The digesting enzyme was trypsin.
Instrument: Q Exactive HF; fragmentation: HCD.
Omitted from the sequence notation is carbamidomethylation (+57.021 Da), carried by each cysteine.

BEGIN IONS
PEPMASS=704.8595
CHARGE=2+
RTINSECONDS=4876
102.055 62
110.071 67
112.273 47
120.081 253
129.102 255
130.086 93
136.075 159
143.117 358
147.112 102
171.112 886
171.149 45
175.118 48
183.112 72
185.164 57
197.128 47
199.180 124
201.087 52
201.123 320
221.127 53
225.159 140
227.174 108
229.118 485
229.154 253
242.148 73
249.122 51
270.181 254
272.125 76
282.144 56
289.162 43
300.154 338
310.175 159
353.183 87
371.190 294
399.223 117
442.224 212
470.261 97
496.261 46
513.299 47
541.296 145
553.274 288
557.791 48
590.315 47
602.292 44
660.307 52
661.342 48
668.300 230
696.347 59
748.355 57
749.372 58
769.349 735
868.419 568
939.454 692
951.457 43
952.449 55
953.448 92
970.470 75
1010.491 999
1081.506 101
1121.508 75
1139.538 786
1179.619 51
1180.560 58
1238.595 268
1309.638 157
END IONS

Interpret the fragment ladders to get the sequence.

The precursor ion (m/z 704.8595, charge 2+) has a neutral mass of 1407.704 Da.

Reading the y ions from the C-terminus, with water plus a proton (19.018) as the start:
y1 147.112: +128.094 = K
y2 310.175: +163.063 = Y
y4 553.274: +243.099 = a mass that would fit D + Q, or E + N, or G + W
y5 668.300: +115.026 = D
y6 769.349: +101.049 = T
y7 868.419: +99.070 = V
y8 939.454: +71.035 = A
y9 1010.491: +71.037 = A
y10 1139.538: +129.047 = E
y11 1238.595: +99.057 = V
y12 1309.638: +71.043 = A
Whole peptide (MH+) minus the last y ion: 99.07 = V

The b ions, taken from the N-terminus, build up from a proton (1.007):
b2 171.112: +170.105 = a mass that would fit A + V, or G + L/I
b3 270.181: +99.069 = V
b4 399.223: +129.042 = E
b5 470.261: +71.038 = A
b6 541.296: +71.035 = A

Result: VAVEAAVTD[243.099 Da]YK, incomplete where a mass is shown.

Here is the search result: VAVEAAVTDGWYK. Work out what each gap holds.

GW weighs 243.101, for the gap of 243.099.
The whole peptide comes to 1407.703 Da, against 1407.704 measured.

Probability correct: 99%
Peaks accounted for: 1010.491 y9+, 171.112 b2+, 1139.538 y10+, 769.349 y6+, 939.454 y8+, 868.419 y7+, 229.118 int(VE), 143.117 a2+, 300.154 int(AVE), 201.123 int(VT), 371.190 int(AVEA), 553.274 y4+, 1238.595 y11+, 129.102 y1-H2O+, 270.181 b3+, 668.300 y5+, 310.175 y2+, 136.075 imm Y, 1309.638 y12+, 541.296 b6+, 399.223 b4+, 147.112 y1+, 470.261 b5+, 130.086 y1-NH3+, 272.125 int(EAA), 242.148 int(AAV), 183.112 int(VT-H2O), 102.055 imm E, 696.347 prec-NH3++, 282.144 int(AVE-H2O), 201.087 int(EA), 513.299 a6+